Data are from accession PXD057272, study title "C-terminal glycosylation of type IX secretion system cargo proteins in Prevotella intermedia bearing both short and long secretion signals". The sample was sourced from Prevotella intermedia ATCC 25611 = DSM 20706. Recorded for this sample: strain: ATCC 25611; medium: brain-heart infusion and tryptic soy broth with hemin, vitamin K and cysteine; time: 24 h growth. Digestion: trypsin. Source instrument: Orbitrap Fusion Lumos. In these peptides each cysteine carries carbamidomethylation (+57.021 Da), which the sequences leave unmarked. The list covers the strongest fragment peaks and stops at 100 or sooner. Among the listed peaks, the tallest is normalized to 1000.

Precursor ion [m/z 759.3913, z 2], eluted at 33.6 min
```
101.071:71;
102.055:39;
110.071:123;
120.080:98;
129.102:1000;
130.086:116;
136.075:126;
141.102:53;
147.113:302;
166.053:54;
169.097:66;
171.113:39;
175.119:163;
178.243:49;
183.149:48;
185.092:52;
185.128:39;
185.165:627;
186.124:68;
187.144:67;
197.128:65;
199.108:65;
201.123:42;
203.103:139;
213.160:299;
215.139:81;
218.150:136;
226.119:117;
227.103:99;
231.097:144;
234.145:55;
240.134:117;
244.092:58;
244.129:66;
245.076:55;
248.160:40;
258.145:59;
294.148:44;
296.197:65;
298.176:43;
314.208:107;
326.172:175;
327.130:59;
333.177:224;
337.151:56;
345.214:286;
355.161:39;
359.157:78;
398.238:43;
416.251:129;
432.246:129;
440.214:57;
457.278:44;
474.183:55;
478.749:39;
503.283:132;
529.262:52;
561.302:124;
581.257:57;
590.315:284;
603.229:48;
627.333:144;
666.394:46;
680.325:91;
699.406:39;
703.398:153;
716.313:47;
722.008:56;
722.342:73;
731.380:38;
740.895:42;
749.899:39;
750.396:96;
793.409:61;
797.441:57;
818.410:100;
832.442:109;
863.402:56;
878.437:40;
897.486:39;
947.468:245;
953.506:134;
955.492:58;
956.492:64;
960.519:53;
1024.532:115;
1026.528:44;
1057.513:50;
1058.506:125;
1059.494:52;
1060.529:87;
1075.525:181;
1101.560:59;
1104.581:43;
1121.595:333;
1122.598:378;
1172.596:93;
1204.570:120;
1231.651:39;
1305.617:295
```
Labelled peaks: [(129.102, "y1-H2O"), (185.165, "a2"), (147.113, "y1"), (213.160, "b2"), (1305.617, "y12"), (590.315, "y6"), (947.468, "y9"), (333.177, "y3"), (1075.525, "y10"), (703.398, "y7"), (218.150, "y2"), (503.283, "y5"), (432.246, "y4"), (1058.506, "y10-NH3"), (1204.570, "y11"), (240.134, "internal SAV-H2O"), (130.086, "y1-NH3"), (832.442, "y8"), (314.208, "b3"), (359.157, "internal TEQ"), (101.071, "imm(Q)"), (296.197, "b3-H2O"), (258.145, "internal SAV"), (474.183, "internal TEQD"), (529.262, "y10-H2O^2"), (1057.513, "y10-H2O"), (201.123, "y2-NH3"), (102.055, "imm(E)")]
Top candidate: VITEQDELSAVDAK 99%
Modified residues: none
Elemental formula: C64H108N16O26
Monoisotopic mass: 1516.7621 Da
Error: +3.9 ppm
Share of listed intensity explained: 47%
Cleavages seen: 12 of 13
Organism: Prevotella intermedia
Neutral mass: 1516.768 Da
Peptide ends: one end was not made by the enzyme
Residues the ladder does not order: V1-I2